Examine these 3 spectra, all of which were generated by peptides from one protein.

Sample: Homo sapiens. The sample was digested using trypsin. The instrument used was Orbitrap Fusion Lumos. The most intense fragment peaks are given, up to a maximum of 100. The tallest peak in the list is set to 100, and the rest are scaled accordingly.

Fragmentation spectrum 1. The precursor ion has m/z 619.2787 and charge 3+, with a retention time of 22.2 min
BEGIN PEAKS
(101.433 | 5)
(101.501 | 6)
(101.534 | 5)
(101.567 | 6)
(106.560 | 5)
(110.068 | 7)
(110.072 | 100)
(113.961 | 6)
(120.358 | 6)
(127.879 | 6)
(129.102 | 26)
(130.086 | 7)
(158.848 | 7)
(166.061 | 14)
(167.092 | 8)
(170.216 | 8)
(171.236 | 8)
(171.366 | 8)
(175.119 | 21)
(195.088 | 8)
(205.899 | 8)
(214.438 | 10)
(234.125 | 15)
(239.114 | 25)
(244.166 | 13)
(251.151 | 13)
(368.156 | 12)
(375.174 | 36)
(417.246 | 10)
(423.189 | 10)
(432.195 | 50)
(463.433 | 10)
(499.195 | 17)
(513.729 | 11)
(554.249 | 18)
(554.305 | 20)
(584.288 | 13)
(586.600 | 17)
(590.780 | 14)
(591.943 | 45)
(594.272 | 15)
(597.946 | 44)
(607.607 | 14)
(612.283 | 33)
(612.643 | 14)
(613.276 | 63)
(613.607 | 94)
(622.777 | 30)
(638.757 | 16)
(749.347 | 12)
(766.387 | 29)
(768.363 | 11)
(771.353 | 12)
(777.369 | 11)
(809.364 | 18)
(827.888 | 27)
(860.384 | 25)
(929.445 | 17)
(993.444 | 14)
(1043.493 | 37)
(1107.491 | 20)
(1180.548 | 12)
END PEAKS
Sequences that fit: {"HTEMIHNYM[Oxidation]EHLER": "99%"}
Ions assigned: 110.072: immonium H; 175.119: y1; 239.114: b2; 251.151: int(IH); 368.156: b3; 375.174: b6 2+; 417.246: y3; 423.189: b7-H2O 2+; 432.195: b7 2+; 499.195: b4; 513.729: b8 2+; 554.249: y8 2+; 554.305: y4; 584.288: a5; 590.780: y9-CH4SO 2+; 594.272: b5-H2O; 597.946: precursor-CH4SO 3+; 612.283: b5; 613.276: precursor-H2O 3+; 613.607: precursor-NH3 3+; 622.777: y9 2+; 749.347: b6; 766.387: y6-CH4SO; 809.364: y12 2+; 929.445: y7-CH4SO; 993.444: y7; 1043.493: y8-CH4SO; 1107.491: y8; 1180.548: y9-CH4SO

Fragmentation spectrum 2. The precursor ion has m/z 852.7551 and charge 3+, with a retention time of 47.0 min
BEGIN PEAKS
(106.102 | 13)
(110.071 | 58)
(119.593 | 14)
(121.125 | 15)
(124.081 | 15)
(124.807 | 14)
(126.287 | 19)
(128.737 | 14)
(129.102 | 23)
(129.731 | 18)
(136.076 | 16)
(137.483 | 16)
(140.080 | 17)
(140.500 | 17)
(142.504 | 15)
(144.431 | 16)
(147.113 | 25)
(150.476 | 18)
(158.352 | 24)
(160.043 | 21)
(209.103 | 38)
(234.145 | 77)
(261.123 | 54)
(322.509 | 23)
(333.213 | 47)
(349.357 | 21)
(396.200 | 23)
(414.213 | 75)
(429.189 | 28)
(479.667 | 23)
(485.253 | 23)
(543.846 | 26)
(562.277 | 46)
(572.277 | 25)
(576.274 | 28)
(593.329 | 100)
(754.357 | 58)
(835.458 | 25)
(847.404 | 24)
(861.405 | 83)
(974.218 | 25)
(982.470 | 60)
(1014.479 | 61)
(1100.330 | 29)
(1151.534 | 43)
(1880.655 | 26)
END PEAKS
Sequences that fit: {"LYHAHTYQHLQDVDIEPYVSK": "99%"}
Ions assigned: 110.071: immonium H; 129.102: y1-H2O; 136.076: immonium Y; 147.113: y1; 209.103: int(HA); 234.145: y2; 261.123: int(PY); 333.213: y3; 396.200: b3-H2O; 414.213: b3; 429.189: int(YQH); 485.253: b4; 576.274: b9 2+; 593.329: y5; 754.357: b12 2+; 835.458: y7; 861.405: b14 2+; 982.470: b16 2+; 1014.479: b8; 1151.534: b9

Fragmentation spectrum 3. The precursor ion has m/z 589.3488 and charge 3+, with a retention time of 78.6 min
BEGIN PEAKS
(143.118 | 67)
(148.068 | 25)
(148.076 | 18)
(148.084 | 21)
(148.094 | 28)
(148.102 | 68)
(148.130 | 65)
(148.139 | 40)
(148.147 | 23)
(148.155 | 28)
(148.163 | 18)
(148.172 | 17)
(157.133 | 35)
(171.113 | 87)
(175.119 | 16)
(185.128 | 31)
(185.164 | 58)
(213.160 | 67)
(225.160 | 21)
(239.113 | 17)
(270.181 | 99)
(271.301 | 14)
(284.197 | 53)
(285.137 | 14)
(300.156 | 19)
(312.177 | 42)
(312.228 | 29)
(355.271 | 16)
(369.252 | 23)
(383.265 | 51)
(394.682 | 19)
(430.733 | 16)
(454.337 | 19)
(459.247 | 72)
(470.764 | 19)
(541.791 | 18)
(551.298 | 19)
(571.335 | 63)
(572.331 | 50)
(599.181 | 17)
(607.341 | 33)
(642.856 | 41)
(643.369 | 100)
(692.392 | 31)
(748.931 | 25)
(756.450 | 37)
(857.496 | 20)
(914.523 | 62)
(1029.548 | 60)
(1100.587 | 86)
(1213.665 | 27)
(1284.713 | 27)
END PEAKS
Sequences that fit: {"GIVLVALADGTLAIFHR": "99%"}
Ions assigned: 143.118: a2; 157.133: int(AL-CO); 171.113: b2; 175.119: y1; 185.128: int(AL); 185.164: int(IV-CO); 213.160: int(IV); 270.181: b3; 284.197: int(LVA); 285.137: int(FH); 300.156: int(LAD); 312.177: y2; 312.228: int(VLV); 355.271: a4; 383.265: b4; 459.247: y3; 541.791: y10-H2O 2+; 572.331: y4; 607.341: y11 2+; 642.856: y12 2+; 643.369: y5; 692.392: y13 2+; 748.931: y14 2+; 756.450: y6; 857.496: y7; 914.523: y8; 1029.548: y9; 1100.587: y10; 1213.665: y11; 1284.713: y12

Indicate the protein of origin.
C-Jun-amino-terminal kinase-interacting protein 4 (SPAG9, O60271).

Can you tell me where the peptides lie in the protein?
HTEMIHNYMEHLER (163-176), GIVLVALADGTLAIFHR (1011-1027), LYHAHTYQHLQDVDIEPYVSK (1114-1134).

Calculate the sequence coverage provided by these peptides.
Out of 1321 residues, 52; that is 4%.